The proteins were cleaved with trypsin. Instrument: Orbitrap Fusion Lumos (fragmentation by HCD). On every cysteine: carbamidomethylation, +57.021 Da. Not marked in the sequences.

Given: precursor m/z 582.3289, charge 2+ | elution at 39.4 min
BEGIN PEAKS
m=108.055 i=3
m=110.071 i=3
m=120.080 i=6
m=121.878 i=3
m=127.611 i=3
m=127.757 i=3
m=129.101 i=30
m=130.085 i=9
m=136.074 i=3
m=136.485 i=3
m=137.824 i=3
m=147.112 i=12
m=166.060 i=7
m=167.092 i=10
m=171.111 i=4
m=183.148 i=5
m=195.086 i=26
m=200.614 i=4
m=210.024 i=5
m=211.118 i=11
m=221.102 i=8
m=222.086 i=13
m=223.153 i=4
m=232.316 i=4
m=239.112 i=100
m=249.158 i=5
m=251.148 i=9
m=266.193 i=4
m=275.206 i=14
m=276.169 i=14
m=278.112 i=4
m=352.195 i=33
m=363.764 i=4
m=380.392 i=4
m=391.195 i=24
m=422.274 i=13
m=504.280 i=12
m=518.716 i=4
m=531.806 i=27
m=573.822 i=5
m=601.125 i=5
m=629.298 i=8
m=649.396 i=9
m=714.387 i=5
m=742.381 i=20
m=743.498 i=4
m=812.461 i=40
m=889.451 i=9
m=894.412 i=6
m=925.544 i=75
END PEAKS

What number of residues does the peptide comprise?
It contains 9 residues.

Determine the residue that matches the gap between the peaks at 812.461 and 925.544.
The gap equals 113.083 and corresponds to leucine or isoleucine (L/I), which has a residue mass of 113.084.

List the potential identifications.
1. THLYNLFKK (confidence 99%)

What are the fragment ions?
  147.112 y_1
  275.206 y_2
  422.274 y_3
  649.396 y_5
  812.461 y_6
  925.544 y_7
  531.806 y_8++
  239.112 b_2
  352.195 b_3
  629.298 b_5
  742.381 b_6
  889.451 b_7
  129.101 y_1-H2O
  130.085 y_1-NH3
  221.102 b_2-H2O
  211.118 a_2
  714.387 a_6
  223.153 internal HL-CO
  251.148 internal HL
  276.169 internal FK
  278.112 internal YN
  391.195 internal LYN
  504.280 internal LYNL
  110.071 Imm-H
  120.080 Imm-F
  136.074 Imm-Y

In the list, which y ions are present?
y1, y2, y3, y5, y6, y7 and y8.